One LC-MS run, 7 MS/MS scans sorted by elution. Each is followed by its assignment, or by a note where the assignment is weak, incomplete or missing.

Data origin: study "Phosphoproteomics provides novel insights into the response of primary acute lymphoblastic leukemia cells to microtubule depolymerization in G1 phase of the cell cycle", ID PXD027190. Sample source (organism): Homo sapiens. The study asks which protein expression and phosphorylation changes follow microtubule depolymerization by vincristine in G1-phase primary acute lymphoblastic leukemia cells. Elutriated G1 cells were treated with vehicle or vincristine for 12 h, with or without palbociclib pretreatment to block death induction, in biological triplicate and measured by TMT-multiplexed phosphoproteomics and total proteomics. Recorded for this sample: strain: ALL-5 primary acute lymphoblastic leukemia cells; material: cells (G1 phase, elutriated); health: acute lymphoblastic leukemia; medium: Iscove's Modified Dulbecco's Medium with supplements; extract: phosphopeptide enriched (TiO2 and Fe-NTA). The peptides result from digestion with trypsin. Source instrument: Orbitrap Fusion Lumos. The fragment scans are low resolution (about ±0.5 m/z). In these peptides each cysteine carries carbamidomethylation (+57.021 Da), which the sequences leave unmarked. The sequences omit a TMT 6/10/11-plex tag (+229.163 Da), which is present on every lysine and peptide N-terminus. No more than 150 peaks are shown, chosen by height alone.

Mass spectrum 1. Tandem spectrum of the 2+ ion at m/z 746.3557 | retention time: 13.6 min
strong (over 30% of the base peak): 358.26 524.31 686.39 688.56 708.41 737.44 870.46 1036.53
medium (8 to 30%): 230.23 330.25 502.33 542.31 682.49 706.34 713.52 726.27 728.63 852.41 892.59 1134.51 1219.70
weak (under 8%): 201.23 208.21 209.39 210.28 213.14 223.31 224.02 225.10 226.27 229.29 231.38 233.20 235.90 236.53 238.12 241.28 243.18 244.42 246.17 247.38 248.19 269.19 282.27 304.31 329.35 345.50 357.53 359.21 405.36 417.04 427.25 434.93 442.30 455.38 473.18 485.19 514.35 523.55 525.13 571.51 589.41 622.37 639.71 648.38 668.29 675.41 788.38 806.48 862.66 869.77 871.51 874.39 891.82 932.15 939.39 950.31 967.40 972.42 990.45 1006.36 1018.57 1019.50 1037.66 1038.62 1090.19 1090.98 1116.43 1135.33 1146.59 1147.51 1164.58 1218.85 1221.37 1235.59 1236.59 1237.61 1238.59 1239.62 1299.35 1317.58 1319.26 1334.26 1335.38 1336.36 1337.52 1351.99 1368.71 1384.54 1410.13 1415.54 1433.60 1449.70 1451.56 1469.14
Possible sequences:
1. QPSPS[+79.9663]PSPTER (0.90)
2. QPS[+79.9663]PSPSPTER (0.05)
Too few site-determining ions to place the modification firmly.
Error: -0.1 ppm | Measured neutral mass: 1490.697 Da
Fragment assignments under the best match: [(502.33, "y4+"), (686.39, "y6+ +PS"), (950.31, "y8+ +PS[+79.9663]"), (1134.51, "y10+ +PS"), (358.26, "b1+ +Q"), (542.31, "b3+ +PS"), (806.48, "b5+ +PS[+79.9663]"), (990.45, "b7+ +PS"), (1317.58, "b10+ +PTE"), (485.19, "y4-NH3+"), (668.29, "y6-H2O+"), (852.41, "y8-H3PO4+"), (939.39, "y9-H3PO4+"), (1036.53, "y10-H3PO4+"), (1116.43, "y10-H2O+"), (524.31, "b3-H2O+"), (622.37, "b4-NH3+"), (708.41, "b5-H3PO4+"), (788.38, "b5-H2O+"), (892.59, "b7-H3PO4+"), (972.42, "b7-H2O+"), (1219.70, "b10-H3PO4+"), (330.25, "a1+"), (737.44, "precursor-H2O++"), (359.21, "b1+ 13C"), (525.13, "b3-H2O+ 13C"), (1037.66, "y10-H3PO4+ 13C"), (1135.33, "y10+ 13C")]

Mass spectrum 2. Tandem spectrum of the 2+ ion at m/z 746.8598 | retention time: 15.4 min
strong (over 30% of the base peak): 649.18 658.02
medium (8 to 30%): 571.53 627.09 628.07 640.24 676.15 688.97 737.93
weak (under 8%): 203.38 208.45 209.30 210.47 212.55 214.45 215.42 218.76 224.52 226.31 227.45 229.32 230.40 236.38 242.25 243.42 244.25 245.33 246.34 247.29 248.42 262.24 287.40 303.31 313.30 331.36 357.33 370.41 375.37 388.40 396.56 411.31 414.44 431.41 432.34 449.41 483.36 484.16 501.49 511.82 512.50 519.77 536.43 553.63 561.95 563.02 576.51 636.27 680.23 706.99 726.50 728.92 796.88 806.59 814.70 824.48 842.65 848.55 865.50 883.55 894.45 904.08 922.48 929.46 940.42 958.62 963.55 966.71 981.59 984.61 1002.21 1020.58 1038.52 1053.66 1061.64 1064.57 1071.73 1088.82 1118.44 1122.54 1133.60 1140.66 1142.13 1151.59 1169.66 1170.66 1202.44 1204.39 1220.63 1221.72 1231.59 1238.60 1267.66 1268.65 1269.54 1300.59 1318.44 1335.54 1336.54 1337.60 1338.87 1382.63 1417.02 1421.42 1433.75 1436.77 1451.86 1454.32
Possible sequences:
1. TT[+79.9663]SRS[+79.9663]PVLSR (0.30)
2. T[+79.9663]TSRS[+79.9663]PVLSR (0.25)
3. TTS[+79.9663]RS[+79.9663]PVLSR (0.25)
Too few site-determining ions to place the modification firmly.
Measured neutral mass: 1491.705 Da
Fragment assignments under the best match: [(571.53, "y5+"), (640.24, "y6-H3PO4+"), (824.48, "b5-H3PO4+"), (737.93, "precursor-H2O++")]

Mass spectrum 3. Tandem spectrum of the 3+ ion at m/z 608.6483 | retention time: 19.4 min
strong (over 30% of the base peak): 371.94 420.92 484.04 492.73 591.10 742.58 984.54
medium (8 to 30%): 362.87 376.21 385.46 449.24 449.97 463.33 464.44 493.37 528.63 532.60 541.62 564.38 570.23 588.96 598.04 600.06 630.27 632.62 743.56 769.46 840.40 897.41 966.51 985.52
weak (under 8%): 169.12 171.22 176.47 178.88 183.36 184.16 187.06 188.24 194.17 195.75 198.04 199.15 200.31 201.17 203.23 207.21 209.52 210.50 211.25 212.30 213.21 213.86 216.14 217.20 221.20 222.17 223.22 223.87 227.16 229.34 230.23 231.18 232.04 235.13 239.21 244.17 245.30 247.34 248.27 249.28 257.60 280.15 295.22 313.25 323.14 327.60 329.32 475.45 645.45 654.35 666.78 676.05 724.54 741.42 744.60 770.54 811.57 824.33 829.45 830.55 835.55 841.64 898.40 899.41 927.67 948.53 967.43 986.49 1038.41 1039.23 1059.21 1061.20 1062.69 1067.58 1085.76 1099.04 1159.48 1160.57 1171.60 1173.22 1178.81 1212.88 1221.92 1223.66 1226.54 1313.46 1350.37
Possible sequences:
1. SHISDQSPLS[+79.9663]SK (0.95)
2. SHISDQSPLSS[+79.9663]K (0.05)
Too few site-determining ions to place the modification firmly.
Error: -0.1 ppm | Measured neutral mass: 1822.923 Da
Fragment assignments under the best match: [(376.21, "y1+ +K"), (463.33, "y2+ +S"), (630.27, "y3+ +S[+79.9663]"), (840.40, "y5+ +PL"), (420.92, "y5++"), (927.67, "y6+ +S"), (528.63, "y7++ +Q"), (654.35, "b4+"), (327.60, "b4++"), (769.46, "b5+ +D"), (385.46, "b5++"), (897.41, "b6+ +Q"), (449.24, "b6++"), (984.54, "b7+ +S"), (492.73, "b7++"), (541.62, "b8++ +P"), (598.04, "b9++ +L"), (645.45, "y4-H3PO4+"), (742.58, "y5-H3PO4+"), (371.94, "y5-H3PO4++"), (829.45, "y6-H3PO4+"), (966.51, "b7-H2O+"), (484.04, "b7-H2O++"), (588.96, "b9-H2O++"), (632.62, "b10-H3PO4++"), (676.05, "b11-H3PO4++"), (770.54, "b5+ 13C"), (830.55, "y6-H3PO4+ 13C"), (898.40, "b6+ 13C"), (967.43, "b7-H2O+ 13C"), (985.52, "b7+ 13C")]

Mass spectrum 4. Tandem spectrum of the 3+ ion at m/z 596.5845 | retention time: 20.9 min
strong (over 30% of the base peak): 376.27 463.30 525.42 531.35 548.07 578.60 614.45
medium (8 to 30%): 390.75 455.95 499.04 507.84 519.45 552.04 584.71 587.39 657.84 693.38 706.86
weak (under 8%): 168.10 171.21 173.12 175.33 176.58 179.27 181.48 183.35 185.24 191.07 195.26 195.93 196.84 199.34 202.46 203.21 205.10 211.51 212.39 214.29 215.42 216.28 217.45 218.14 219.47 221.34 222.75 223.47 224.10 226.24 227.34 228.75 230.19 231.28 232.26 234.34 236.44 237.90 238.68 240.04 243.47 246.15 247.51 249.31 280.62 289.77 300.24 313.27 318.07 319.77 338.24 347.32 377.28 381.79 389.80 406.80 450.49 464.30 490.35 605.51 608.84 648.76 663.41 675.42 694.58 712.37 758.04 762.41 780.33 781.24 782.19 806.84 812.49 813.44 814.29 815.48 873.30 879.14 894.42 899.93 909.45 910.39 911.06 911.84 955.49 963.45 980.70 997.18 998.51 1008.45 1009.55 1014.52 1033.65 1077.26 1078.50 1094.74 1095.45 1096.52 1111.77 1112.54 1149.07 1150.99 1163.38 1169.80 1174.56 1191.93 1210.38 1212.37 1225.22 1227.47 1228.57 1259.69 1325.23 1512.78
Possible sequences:
1. S[+79.9663]LSDS[+79.9663]ESDDSK (0.50)
2. SLS[+79.9663]DS[+79.9663]ESDDSK (0.30)
3. S[+79.9663]LS[+79.9663]DSESDDSK (0.15)
Too few site-determining ions to place the modification firmly.
Measured neutral mass: 1786.732 Da
Fragment assignments under the best match: [(376.27, "y1+ +K"), (463.30, "y2+ +S"), (578.60, "y3+ +D"), (693.38, "y4+ +D"), (347.32, "y4++"), (390.75, "y5++ +S"), (712.37, "b4+"), (1008.45, "b6+ +S[+79.9663]E"), (548.07, "b7++ +S"), (663.41, "b9++ +DD"), (706.86, "b10++ +S"), (675.42, "y4-H2O+"), (381.79, "y5-H2O++"), (587.39, "y8-H2O++"), (910.39, "b6-H3PO4+"), (657.84, "b10-H3PO4++"), (614.45, "b9-H3PO4++ or b4-H3PO4+"), (377.28, "y1+ 13C"), (464.30, "y2+ 13C"), (694.58, "y4+ 13C"), (1009.55, "b6+ 13C")]

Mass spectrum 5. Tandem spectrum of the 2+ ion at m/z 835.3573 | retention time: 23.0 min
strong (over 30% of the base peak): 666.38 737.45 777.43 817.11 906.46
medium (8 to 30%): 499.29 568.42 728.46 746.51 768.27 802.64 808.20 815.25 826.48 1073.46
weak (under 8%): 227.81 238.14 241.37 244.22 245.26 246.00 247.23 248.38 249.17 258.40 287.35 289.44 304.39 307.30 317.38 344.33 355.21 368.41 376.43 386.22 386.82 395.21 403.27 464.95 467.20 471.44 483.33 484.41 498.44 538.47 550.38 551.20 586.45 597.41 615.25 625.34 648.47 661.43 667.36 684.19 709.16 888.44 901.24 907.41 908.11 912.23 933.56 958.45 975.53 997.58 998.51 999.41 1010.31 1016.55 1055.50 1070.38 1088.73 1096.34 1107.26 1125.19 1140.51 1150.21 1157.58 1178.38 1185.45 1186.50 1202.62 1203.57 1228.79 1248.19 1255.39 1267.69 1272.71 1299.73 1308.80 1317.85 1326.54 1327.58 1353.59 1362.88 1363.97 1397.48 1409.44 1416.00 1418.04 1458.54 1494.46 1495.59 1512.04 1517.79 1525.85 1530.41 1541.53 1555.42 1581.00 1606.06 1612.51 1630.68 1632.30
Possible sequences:
1. SS[+79.9663]LS[+79.9663]PPSSAYER (0.60)
2. SS[+79.9663]LSPPS[+79.9663]SAYER (0.25)
3. S[+79.9663]SLS[+79.9663]PPSSAYER (0.05)
Too few site-determining ions to place the modification firmly.
Measured neutral mass: 1668.700 Da
Fragment assignments under the best match: [(467.20, "y3+ +YER"), (538.47, "y4+ +A"), (625.34, "y5+ +S"), (906.46, "y8+ +PPS"), (1073.46, "y9+ +S[+79.9663]"), (1186.50, "y10+ +L"), (317.38, "b1+ +S"), (484.41, "b2+ +S[+79.9663]"), (597.41, "b3+ +L"), (888.44, "y8-H2O+"), (975.53, "y9-H3PO4+"), (1055.50, "y9-H2O+"), (1088.73, "y10-H3PO4+"), (386.22, "b2-H3PO4+"), (499.29, "b3-H3PO4+"), (666.38, "b4-H3PO4+"), (746.51, "b4-H2O+"), (826.48, "precursor-H2O++"), (667.36, "b4-H3PO4+ 13C"), (907.41, "y8+ 13C")]

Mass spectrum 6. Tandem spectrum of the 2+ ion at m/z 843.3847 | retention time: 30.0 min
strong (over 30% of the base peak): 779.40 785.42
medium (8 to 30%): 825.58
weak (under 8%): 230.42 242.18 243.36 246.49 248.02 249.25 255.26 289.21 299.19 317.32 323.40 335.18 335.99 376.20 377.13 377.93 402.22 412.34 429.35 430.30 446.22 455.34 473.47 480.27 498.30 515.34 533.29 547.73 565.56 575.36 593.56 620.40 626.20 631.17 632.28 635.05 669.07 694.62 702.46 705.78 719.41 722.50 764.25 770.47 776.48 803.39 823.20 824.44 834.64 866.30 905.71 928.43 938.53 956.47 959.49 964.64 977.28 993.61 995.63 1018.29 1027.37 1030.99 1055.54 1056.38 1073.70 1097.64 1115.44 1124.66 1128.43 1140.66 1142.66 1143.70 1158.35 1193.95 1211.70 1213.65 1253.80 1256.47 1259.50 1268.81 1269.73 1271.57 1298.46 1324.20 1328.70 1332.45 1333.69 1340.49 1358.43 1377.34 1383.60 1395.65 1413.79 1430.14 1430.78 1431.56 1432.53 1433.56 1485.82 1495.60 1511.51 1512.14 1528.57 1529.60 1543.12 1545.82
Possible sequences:
1. SLYESFVSS[+79.9663]SDR (0.85)
2. SLYESFVSSS[+79.9663]DR (0.10)
Too few site-determining ions to place the modification firmly.
Error: +0.0 ppm | Measured neutral mass: 1684.755 Da
Fragment assignments under the best match: [(430.30, "b2+ +SL"), (722.50, "b4+ +YE"), (956.47, "b6+ +SF"), (1055.54, "b7+ +V"), (533.29, "y5-H3PO4+"), (779.40, "y7-H3PO4+"), (866.30, "y8-H3PO4+"), (1271.57, "y11-H3PO4+"), (1211.70, "b9-H3PO4+"), (1413.79, "b11-H3PO4+"), (1056.38, "b7+ 13C")]

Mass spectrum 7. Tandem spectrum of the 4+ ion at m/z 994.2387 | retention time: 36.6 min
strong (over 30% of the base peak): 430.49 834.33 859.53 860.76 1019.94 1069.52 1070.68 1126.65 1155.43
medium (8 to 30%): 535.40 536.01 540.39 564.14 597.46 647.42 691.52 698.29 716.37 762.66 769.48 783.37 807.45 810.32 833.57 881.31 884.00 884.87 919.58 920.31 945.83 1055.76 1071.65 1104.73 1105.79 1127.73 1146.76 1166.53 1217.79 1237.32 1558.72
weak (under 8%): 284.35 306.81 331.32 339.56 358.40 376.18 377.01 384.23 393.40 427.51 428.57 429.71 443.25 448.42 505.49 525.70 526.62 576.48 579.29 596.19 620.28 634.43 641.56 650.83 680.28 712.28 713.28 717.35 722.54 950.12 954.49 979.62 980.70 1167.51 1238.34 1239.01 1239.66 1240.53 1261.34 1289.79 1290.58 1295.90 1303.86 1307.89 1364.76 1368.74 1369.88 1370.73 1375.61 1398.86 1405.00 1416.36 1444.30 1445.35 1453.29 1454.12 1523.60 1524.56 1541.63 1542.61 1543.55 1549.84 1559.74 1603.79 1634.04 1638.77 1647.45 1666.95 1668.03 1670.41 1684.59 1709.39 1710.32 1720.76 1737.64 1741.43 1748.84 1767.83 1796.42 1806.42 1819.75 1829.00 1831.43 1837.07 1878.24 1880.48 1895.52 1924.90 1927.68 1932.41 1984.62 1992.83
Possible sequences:
1. CGEAS[+79.9663]PPSAACGSPASQLVATPSLELGPIPAGEEK (0.65)
2. CGEASPPSAACGS[+79.9663]PASQLVATPSLELGPIPAGEEK (0.20)
3. CGEASPPS[+79.9663]AACGSPASQLVATPSLELGPIPAGEEK (0.15)
Too few site-determining ions to place the modification firmly.
Measured neutral mass: 3972.926 Da
Fragment assignments under the best match: [(376.18, "y1+ +K"), (505.49, "y2+ +E"), (634.43, "y3+ +E"), (691.52, "y4+ +G"), (762.66, "y5+ +A"), (859.53, "y6+ +P"), (430.49, "y6++"), (1069.52, "y8+ +PI"), (535.40, "y8++"), (1126.65, "y9+ +G"), (564.14, "y9++"), (1239.66, "y10+ +L"), (1368.74, "y11+ +E"), (833.57, "y14++ +PSL"), (884.00, "y15++ +T"), (919.58, "y16++ +A"), (1405.00, "y26++"), (576.48, "b3+ +CGE"), (647.42, "b4+ +A"), (1166.53, "b9+"), (1237.32, "b10+ +A"), (1541.63, "b13+ +CGS"), (1104.73, "b20++"), (1155.43, "b21++ +T"), (1558.72, "b29++"), (716.37, "b5-H3PO4+"), (1055.76, "b20-H3PO4++"), (1444.30, "b27-H2O++"), (377.01, "y1+ 13C"), (717.35, "b5-H3PO4+ 13C"), (1070.68, "y8+ 13C"), (1127.73, "y9+ 13C"), (1167.51, "b9+ 13C"), (1238.34, "b10+ 13C"), (1240.53, "y10+ 13C"), (1369.88, "y11+ 13C"), (1542.61, "b13+ 13C")]